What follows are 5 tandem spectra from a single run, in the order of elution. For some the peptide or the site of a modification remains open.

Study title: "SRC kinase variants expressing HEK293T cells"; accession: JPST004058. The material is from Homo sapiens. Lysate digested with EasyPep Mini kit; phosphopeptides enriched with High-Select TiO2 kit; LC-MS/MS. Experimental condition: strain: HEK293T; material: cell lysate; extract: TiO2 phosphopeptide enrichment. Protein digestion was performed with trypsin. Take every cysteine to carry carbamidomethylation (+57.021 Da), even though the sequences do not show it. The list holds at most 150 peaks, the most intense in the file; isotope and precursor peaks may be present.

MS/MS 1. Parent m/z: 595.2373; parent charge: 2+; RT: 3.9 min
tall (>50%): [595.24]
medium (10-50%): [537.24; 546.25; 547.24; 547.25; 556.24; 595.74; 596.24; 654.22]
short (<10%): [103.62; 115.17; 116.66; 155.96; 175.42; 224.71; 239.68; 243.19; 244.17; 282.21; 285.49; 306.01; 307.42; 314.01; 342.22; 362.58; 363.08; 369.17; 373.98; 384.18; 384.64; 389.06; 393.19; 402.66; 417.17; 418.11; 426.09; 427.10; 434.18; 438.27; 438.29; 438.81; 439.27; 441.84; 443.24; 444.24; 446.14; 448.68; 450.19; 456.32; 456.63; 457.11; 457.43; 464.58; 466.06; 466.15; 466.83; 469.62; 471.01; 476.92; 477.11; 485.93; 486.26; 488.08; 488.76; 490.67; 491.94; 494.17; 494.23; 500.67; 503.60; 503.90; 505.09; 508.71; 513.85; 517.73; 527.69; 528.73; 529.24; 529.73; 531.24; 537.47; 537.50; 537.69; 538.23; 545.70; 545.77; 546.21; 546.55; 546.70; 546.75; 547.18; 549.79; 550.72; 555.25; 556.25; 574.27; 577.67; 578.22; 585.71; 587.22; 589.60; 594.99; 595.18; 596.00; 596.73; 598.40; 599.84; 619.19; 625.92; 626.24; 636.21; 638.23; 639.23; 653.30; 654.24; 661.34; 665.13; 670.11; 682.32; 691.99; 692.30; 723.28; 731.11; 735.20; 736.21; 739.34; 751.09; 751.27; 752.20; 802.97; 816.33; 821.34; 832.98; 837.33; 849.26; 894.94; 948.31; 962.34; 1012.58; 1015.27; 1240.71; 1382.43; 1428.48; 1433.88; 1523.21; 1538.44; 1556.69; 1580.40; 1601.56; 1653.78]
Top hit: S(ph)RSSSS(ph)PPPK (25%); alternatively SRSS(ph)SS(ph)PPPK (10%); alternatively SRS(ph)SSS(ph)PPPK (10%); alternatively S(ph)RSS(ph)SSPPPK (5%)
Neutral mass: 1188.460 Da
Matched peaks (best match):
| m/z | ion |
|---|---|
| 244.17 | y2 |
| 438.27 | y4 |
| 439.27 | y4 13C |
| 546.25 | precursor-H3PO4^2+ |
| 546.75 | precursor-H3PO4^2+ 13C |
| 595.24 | precursor^2+ |
| 595.74 | precursor^2+ 13C |
| 596.24 | precursor^2+ 13C2 |
| 596.73 | precursor^2+ 13C3 |
| 654.22 | b6-H3PO4 |
| 692.30 | y6 |
| 751.27 | b7-H3PO4 |
| 752.20 | b6 |
| 849.26 | b7 |

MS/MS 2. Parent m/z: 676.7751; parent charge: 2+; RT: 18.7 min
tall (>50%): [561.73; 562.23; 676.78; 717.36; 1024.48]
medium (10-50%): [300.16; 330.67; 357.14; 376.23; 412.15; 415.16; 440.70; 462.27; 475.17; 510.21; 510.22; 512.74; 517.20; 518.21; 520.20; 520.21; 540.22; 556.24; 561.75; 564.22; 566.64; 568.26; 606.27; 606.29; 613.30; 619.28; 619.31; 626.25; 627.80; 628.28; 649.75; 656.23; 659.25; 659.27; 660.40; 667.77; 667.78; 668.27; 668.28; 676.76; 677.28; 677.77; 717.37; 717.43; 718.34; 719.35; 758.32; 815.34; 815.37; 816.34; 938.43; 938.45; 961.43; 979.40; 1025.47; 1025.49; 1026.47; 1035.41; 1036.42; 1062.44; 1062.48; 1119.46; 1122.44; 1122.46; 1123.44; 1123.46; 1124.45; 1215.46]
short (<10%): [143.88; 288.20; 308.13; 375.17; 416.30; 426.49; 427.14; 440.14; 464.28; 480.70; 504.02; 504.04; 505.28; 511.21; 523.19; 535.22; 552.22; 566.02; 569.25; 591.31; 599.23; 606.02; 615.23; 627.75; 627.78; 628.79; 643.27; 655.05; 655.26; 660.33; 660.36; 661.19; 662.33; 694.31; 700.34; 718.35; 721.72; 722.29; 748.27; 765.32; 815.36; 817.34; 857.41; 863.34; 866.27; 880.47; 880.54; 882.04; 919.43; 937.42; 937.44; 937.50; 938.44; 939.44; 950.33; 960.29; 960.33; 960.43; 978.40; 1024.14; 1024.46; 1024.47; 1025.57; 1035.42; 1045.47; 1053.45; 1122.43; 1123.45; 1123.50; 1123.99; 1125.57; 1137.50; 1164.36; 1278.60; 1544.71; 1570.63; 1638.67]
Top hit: TESGYGS(ph)ESSLR (85%); alternatively TESGYGSESS(ph)LR (5%); alternatively TESGYGSES(ph)SLR (5%)
Formula: C51H82N15O26P
Bonds covered: 9 of 11
Taxon: Homo sapiens
Neutral mass: 1351.536 Da
Matched peaks (best match):
| m/z | ion |
|---|---|
| 288.20 | y2 |
| 308.13 | internal-SGY |
| 330.67 | y6-H3PO4^2+ |
| 357.14 | b4-H2O |
| 440.70 | y8-H3PO4^2+ |
| 462.27 | y4 |
| 480.70 | y8-H2O^2+ |
| 512.74 | y10-H3PO4^2+ |
| 518.21 | y9^2+ |
| 520.21 | b5-H2O |
| 561.73 | y10^2+ |
| 591.31 | y5 |
| 626.25 | y11^2+ |
| 627.78 | precursor-H3PO4^2+ |
| 660.33 | y6-H3PO4 |
| 667.77 | precursor-H2O^2+ |
| 668.27 | precursor-H2O^2+ 13C |
| 717.36 | y7-H3PO4 |
| 758.32 | y6 |
| 815.34 | y7 |
| 937.44 | y9-H3PO4 |
| 938.44 | y9-H3PO4 13C |
| 939.44 | y9-H3PO4 13C2 |
| 960.29 | b9-H2O |
| 978.40 | y8 |
| 979.40 | y8 13C |
| 1024.47 | y10-H3PO4 |
| 1035.41 | y9 |
| 1036.42 | y9 13C |
| 1122.44 | y10 |
| 1123.44 | y10 13C |
| 1123.45 | y10 13C |

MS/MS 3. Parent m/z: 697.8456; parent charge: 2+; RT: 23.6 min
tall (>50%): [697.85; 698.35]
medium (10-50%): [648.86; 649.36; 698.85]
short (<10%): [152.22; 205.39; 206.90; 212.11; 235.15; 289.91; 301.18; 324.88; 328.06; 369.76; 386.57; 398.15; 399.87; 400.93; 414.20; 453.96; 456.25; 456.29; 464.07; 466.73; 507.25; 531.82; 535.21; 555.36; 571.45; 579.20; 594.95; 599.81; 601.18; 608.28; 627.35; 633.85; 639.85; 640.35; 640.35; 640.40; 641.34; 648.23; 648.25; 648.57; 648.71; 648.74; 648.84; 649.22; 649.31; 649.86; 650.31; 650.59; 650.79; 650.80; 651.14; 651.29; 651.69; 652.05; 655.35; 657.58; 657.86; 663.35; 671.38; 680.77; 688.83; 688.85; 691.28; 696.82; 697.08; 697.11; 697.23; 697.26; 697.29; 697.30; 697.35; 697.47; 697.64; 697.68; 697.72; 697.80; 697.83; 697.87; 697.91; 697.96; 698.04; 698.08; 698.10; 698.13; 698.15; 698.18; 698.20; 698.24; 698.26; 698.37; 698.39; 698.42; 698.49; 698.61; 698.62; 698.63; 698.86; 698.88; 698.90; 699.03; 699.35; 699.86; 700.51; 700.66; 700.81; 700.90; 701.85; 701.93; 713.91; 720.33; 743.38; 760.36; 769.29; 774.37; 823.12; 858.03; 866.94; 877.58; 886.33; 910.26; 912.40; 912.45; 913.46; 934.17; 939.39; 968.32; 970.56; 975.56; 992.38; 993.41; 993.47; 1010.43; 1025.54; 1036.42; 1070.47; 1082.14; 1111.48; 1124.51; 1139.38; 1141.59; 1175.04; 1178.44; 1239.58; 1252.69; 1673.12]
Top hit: RTSS(ph)EQAVALPR (55%); alternatively RTS(ph)SEQAVALPR (30%); alternatively RT(ph)SSEQAVALPR (10%)
Taxon: Homo sapiens
Neutral mass: 1393.677 Da
Matched peaks (best match):
| m/z | ion |
|---|---|
| 456.29 | y4 |
| 555.36 | y5 |
| 648.86 | precursor-H3PO4^2+ |
| 649.36 | precursor-H3PO4^2+ 13C |
| 649.86 | precursor-H3PO4^2+ 13C2 |
| 688.83 | precursor-H2O^2+ |
| 697.85 | precursor^2+ |
| 769.29 | b6 |
| 912.45 | b9-H3PO4 |
| 939.39 | b8 |
| 993.41 | b9-NH3 |
| 1010.43 | b9 |
| 1025.54 | b10-H3PO4 |

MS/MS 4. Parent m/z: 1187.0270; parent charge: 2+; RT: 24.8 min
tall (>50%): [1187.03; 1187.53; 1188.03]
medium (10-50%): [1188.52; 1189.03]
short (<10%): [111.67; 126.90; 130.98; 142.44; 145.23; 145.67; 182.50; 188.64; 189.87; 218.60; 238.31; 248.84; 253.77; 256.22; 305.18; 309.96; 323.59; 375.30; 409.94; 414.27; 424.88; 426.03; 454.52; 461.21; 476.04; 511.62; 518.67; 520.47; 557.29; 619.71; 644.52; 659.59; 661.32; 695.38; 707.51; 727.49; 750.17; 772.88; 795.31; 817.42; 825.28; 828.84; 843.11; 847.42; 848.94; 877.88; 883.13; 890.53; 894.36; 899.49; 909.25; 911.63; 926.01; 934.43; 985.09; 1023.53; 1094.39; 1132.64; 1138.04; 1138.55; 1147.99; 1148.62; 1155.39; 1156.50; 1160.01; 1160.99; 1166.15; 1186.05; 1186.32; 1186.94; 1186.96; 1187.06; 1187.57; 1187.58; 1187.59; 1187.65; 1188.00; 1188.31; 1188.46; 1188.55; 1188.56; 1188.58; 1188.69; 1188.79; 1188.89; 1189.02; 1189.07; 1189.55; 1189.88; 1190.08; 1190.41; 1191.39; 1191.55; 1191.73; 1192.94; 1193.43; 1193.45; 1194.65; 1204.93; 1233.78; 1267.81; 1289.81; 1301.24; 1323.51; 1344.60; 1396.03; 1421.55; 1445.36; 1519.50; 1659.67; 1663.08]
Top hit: RQDS(ph)DLVQCGVTSPSSAEATGK (60%)
Neutral mass: 2372.039 Da
Matched peaks:
| m/z | ion |
|---|---|
| 305.18 | y3 |
| 795.31 | b6 |
| 847.42 | y9 |
| 894.36 | b7 |
| 934.43 | y10 |
| 1138.04 | precursor-H3PO4^2+ |
| 1138.55 | precursor-H3PO4^2+ 13C |
| 1421.55 | b12-H2O |

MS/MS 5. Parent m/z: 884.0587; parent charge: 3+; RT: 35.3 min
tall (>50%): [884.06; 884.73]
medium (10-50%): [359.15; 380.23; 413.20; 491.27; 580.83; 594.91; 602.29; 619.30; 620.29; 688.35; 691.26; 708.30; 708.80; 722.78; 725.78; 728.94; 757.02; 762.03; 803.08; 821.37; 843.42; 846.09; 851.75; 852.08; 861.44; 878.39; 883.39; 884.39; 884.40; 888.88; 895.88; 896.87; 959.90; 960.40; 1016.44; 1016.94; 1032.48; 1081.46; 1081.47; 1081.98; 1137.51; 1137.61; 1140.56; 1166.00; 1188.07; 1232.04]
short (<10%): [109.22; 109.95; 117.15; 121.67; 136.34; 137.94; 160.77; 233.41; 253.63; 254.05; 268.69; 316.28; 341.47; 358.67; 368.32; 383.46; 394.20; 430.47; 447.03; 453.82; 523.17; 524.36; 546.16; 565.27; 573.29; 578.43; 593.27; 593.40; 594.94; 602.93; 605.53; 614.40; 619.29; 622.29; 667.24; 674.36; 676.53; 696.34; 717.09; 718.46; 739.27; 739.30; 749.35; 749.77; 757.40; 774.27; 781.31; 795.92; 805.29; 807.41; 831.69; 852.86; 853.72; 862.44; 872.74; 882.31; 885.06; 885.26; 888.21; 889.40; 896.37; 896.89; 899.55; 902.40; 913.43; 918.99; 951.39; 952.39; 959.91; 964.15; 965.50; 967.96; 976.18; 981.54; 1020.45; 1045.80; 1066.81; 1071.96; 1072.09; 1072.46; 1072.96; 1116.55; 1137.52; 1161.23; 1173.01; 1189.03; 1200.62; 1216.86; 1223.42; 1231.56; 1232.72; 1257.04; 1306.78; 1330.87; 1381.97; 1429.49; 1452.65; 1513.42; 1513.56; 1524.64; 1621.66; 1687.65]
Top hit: STSTLEIQPSRAS(ph)PTS(ph)DIESVER (50%); alternatively STSTLEIQPSRAS(ph)PT(ph)SDIESVER (20%); alternatively STSTLEIQPSRASPT(ph)S(ph)DIESVER (5%); alternatively STSTLEIQPS(ph)RAS(ph)PTSDIESVER (5%)
Neutral mass: 2649.154 Da
Matched peaks (best match):
| m/z | ion |
|---|---|
| 359.15 | b4-H2O |
| 602.29 | y5-NH3 |
| 619.29 | b6 |
| 619.30 | y5 |
| 725.78 | y12^2+ |
| 821.37 | y21^3+ |
| 843.42 | b8-NH3 |
| 878.39 | precursor-NH3^3+ |
| 884.06 | precursor^3+ |
| 884.39 | precursor^3+ 13C |
| 884.40 | precursor^3+ 13C |
| 895.88 | y15^2+ |
| 896.37 | y15^2+ 13C |
| 902.40 | b16^2+ |
| 951.39 | b17-NH3^2+ |
| 959.90 | b17^2+ |
| 959.91 | y16^2+ |
| 960.40 | b17^2+ 13C |
| 1016.44 | b18^2+ |
| 1016.94 | b18^2+ 13C |
| 1071.96 | b19-H2O^2+ |
| 1072.46 | b19-NH3^2+ |
| 1072.96 | b19-NH3^2+ 13C |
| 1137.51 | y19^2+ |
| 1200.62 | b11 |
| 1231.56 | y21^2+ |